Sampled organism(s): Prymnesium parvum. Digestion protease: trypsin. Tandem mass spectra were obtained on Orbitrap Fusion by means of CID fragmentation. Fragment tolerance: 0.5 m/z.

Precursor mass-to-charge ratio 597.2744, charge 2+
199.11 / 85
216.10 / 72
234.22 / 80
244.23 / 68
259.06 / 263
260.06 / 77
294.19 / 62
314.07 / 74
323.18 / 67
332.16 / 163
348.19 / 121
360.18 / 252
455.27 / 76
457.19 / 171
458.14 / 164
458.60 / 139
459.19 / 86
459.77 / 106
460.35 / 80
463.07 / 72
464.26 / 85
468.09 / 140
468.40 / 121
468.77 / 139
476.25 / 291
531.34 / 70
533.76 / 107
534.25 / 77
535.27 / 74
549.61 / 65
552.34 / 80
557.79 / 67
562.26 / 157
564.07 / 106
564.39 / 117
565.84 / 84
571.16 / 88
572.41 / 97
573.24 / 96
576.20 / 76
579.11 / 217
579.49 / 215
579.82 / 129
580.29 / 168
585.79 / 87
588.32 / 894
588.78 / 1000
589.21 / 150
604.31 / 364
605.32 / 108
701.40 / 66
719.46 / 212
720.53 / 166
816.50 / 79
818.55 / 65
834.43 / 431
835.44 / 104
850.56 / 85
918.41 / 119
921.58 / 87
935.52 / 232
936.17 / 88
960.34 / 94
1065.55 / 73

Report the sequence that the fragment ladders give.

The precursor, m/z 597.2744 with charge state 2+, has neutral mass 1192.534 Da.

y series, read from the C-terminus, starting from water plus a proton (19.018):
y2 234.22: +215.20 = possibly K/Q + S, or N + T (order not shown)
y3 348.19: +113.97 = N
y4 476.25: +128.06 = K/Q
y5 604.31: +128.06 = K/Q
y6 719.46: +115.15 = D
y7 834.43: +114.97 = D
y8 935.52: +101.09 = T
Delta (MH+ - last y): 258.02 = tentatively E + E

The b-ion series, read from the N-terminus, with a start of 1.007 (one proton):
b2 259.06: +258.05 = tentatively E + E
b3 360.18: +101.12 = T
b ion 960.34: +600.16 = an unread stretch
Between the last b ion and the whole peptide (MH+ - H2O): 215.19 = possibly K/Q + S, or N + T (order not shown)

That gives [gap 258.05]TDD(K/Q)(K/Q)N[gap 215.20]; these steps do not settle the rest.

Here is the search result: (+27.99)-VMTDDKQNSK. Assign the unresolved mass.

Gap 258.05 -> (+27.99)-VM (258.104)
Gap 215.20 -> SK (215.127)
The peptide's calculated mass is 1192.539 Da.

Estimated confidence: 0.85
Peak assignments: y2-H2O 216.10, y2 234.22, b2 259.06, a3 332.16, y3 348.19, b3 360.18, b4-H2O 457.19, y8++ 468.40, y4 476.25, y9++ 533.76, a5 562.26, prec-H2O++ 588.32, y5 604.31, y5 isotope 605.32, y6 719.46, y7-H2O 816.50, y7 834.43, y7 isotope 835.44, y8-NH3 918.41, y8 935.52, b8 960.34